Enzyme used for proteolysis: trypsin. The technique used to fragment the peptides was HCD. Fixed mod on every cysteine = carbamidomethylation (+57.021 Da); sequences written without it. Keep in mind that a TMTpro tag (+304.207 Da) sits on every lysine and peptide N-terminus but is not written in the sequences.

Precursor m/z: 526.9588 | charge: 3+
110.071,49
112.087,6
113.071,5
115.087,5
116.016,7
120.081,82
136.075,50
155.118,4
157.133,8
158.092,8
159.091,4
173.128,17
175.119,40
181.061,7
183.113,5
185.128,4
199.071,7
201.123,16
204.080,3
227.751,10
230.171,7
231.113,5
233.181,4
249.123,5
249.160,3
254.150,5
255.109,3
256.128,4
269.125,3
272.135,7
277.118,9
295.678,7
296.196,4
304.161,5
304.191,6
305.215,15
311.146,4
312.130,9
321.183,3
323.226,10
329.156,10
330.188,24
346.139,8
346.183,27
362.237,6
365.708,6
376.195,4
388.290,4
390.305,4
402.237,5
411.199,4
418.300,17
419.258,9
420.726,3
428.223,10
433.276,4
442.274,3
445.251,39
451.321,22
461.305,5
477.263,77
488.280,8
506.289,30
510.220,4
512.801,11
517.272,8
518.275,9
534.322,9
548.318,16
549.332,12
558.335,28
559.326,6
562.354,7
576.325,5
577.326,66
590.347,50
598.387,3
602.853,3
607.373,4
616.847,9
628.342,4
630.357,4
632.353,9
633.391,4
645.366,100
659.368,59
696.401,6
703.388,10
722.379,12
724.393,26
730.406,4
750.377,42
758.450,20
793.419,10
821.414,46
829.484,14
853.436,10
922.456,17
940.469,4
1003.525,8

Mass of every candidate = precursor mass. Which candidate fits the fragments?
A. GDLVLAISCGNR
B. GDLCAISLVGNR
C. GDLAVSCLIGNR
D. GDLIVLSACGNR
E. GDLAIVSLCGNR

Chosen: B (GDLCAISLVGNR).

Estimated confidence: 99%
Labelled peaks: 112.09 Imm-R-NH3, 158.09 y(1)-NH3, 175.12 y(1), 272.14 y(2)-NH3, 305.22 tag ion, 329.16 y(3)-NH3, 346.18 y(3), 362.24 b(1), 428.22 y(4)-NH3, 445.25 y(4), 477.26 b(2), 558.34 y(5), 562.35 a(3), 590.35 b(3), 628.34 y(6)-NH3, 645.37 y(6), 722.38 a(4), 750.38 b(4), 758.45 y(7), 793.42 a(5), 821.41 b(5), 829.48 y(8), 1003.53 b(7)-H2O